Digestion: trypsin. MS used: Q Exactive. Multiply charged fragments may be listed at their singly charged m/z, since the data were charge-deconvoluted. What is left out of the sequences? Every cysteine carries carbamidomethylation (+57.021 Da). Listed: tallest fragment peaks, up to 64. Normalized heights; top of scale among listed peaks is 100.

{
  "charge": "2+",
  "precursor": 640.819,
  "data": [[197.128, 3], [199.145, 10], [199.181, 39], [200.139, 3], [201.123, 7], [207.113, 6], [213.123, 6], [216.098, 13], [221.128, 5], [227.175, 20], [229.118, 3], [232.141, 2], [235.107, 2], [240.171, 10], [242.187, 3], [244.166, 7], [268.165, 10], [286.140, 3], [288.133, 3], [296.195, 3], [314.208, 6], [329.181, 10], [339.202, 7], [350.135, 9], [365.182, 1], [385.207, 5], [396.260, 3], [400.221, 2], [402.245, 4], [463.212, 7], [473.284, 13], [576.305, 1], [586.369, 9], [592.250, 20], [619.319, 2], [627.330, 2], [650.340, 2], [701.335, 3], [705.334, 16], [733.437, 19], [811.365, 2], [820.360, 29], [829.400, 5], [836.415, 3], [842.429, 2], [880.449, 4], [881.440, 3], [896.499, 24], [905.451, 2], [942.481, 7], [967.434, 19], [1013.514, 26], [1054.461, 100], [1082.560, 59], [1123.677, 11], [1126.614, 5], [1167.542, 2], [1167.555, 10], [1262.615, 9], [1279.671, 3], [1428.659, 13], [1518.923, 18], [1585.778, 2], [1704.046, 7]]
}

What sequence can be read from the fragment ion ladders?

Precursor: m/z 640.819; charge: 2+; neutral mass: 1279.623 Da.

The y ladder begins at 19.018 (water plus a proton) and is read from the C-terminus:
y2 232.141: +213.123 = possibly G + R, or N + V
y4 463.212: +231.071 = possibly A + C(+57.02)
y5 592.250: +129.038 = E
y6 705.334: +113.084 = L/I
y7 820.360: +115.026 = D
y8 967.434: +147.074 = F
y9 1054.461: +87.027 = S
y10 1167.542: +113.081 = L/I
Gap from the last y ion to MH+: 113.09 = L/I

Stepping through the b ions from the N-terminus, beginning from a proton (1.007):
b2 227.175: +226.168 = perhaps L/I + L/I
b3 314.208: +87.033 = S
b5 576.305: +262.097 = possibly D + F, or M + M

Putting the steps together: LLSFDLE{231.071}{213.123}. This is not a full sequence. Each L may be isoleucine.

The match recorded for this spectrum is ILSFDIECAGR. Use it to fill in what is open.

231.071 Da is C[+57.0215]A, whose residues add up to 231.068.
213.123 Da is GR, whose residues add up to 213.123.
Its calculated mass is 1279.623 Da, and the precursor gives 1279.623.

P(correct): 99%
Marked peaks:
- 1054.461: y9+
- 199.181: a2+
- 820.360: y7+
- 227.175: b2+
- 592.250: y5+
- 967.434: y8+
- 705.334: y6+
- 350.135: int SFD
- 463.212: y4+
- 314.208: b3+
- 296.195: b3-H2O+
- 1167.542: y10+
- 232.141: y2+
- 576.305: b5+